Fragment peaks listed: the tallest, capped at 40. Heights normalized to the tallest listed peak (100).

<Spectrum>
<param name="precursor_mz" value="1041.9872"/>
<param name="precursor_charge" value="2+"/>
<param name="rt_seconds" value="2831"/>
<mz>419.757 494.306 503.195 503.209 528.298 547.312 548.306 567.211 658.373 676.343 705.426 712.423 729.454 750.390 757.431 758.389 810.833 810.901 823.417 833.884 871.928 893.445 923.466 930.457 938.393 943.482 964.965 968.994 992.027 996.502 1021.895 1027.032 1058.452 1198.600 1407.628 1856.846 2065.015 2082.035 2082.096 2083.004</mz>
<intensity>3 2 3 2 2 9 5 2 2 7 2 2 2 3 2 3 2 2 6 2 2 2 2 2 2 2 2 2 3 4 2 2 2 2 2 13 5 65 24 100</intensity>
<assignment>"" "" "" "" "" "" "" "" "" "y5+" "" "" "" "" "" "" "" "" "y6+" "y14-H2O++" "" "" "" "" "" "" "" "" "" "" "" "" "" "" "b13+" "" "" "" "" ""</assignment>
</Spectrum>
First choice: IIN(deam)GVC(cam)AC(cam)QATAFEPFQR (confidence 40%)

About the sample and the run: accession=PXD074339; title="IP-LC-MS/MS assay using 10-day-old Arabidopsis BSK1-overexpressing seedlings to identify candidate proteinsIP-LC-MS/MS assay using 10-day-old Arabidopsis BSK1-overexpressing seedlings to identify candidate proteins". Species: Arabidopsis thaliana. Experimental condition: material: seedlings; time: 10 days; extract: anti-GFP immunoprecipitation. Peptides were produced with trypsin as the protease. Measured on timsTOF Pro (CID).